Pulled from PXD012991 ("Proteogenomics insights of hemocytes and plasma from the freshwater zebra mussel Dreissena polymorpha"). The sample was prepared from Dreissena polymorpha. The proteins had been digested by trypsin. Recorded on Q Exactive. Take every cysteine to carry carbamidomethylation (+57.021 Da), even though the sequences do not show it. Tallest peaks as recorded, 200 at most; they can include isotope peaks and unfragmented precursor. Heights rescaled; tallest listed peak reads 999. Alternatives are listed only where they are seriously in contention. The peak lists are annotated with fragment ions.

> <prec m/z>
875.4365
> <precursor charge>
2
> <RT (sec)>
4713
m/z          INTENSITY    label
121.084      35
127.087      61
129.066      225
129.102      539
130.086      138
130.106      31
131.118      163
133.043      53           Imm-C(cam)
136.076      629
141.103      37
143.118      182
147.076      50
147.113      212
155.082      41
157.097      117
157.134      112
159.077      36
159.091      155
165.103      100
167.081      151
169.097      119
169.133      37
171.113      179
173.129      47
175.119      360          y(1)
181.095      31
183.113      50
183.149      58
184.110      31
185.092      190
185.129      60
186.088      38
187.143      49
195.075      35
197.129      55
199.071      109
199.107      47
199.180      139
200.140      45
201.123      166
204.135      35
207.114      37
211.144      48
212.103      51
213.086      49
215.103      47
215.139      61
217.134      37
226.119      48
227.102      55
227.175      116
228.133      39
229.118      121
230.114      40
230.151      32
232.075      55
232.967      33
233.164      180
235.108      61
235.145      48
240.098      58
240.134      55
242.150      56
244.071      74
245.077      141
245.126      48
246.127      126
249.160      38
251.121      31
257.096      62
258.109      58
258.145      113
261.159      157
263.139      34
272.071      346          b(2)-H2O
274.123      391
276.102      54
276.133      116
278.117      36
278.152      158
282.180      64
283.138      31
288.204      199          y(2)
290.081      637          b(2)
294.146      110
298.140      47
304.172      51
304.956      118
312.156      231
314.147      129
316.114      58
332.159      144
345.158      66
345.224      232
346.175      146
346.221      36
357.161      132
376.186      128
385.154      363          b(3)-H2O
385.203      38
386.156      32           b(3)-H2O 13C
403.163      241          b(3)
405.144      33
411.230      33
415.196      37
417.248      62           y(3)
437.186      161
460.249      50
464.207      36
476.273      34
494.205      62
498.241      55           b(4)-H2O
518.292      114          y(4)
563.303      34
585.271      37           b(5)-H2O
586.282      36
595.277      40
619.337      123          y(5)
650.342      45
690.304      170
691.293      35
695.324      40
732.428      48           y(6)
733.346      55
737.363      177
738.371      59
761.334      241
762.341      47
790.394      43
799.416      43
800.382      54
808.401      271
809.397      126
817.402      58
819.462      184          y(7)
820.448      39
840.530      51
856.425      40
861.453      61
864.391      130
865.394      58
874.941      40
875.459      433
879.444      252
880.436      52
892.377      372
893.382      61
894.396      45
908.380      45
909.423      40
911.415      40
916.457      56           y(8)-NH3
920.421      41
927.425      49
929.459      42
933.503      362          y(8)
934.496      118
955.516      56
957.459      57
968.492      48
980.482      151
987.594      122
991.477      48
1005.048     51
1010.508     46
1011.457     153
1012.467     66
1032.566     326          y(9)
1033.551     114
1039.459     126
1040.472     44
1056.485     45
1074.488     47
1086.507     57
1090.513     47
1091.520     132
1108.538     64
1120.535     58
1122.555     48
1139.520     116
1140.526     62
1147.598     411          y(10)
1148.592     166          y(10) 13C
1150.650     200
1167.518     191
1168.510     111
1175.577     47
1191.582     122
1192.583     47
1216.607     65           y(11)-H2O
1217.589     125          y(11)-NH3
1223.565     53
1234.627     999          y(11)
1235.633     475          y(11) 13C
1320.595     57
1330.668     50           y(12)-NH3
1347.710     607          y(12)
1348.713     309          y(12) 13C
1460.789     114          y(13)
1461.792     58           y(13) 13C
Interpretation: ECILSDVNSLTTELR, confident, 99%
Mods: only the fixed ones
Calculated monoisotopic mass: 1748.8615 Da
Precursor error: -1.7 ppm
Explained intensity: 31%
Cleavages seen: 13 of 14
From protein: Uncharacterized protein (DPMN_025763, A0A9D4LS31)
Species: Dreissena polymorpha